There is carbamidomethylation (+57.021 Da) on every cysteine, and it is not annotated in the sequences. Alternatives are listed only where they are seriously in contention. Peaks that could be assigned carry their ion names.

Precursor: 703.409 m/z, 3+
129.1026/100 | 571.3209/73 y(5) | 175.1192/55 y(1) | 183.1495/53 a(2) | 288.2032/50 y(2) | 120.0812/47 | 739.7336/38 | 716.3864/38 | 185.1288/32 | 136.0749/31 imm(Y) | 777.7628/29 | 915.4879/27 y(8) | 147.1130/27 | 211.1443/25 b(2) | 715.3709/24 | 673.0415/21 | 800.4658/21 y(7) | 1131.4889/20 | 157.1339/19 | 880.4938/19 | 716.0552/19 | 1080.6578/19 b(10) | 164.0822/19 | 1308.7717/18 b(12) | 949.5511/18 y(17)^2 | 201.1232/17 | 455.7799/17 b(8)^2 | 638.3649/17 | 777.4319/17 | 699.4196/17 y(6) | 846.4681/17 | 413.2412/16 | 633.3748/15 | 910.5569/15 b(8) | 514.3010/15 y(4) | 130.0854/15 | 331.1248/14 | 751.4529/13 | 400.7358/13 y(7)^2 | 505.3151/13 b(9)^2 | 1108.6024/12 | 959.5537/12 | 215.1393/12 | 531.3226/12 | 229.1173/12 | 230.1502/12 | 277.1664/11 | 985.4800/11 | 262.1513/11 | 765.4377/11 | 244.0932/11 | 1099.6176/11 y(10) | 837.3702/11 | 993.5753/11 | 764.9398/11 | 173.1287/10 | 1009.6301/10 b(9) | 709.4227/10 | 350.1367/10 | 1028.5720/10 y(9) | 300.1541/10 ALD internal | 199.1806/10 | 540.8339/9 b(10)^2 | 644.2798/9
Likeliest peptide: PILYRPVAVALDTKGPEIR [strong, 90%]
Chemical formula: C97H162N26O26; Cleavages seen: 11 of 18; From protein: Pyruvate kinase PKM (PKM, P14618); Protein's organism: Homo sapiens; Precursor neutral mass: 2107.205 Da; Specificity: one end was not made by the enzyme; Stretches of unproven order: P1-I2, L3-A8, P16-E17

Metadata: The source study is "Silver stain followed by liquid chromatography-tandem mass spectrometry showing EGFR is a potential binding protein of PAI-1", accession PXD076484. The sample analysed here came from Homo sapiens. The sample: strain: Panc-1; material: pancreatic ductal adenocarcinoma cells; treatment: pull-down with bait Flag-PAI-1; extract: anti-Flag immunoprecipitate. Digestion: trypsin. Recorded with HCD fragmentation (instrument: Q Exactive Plus).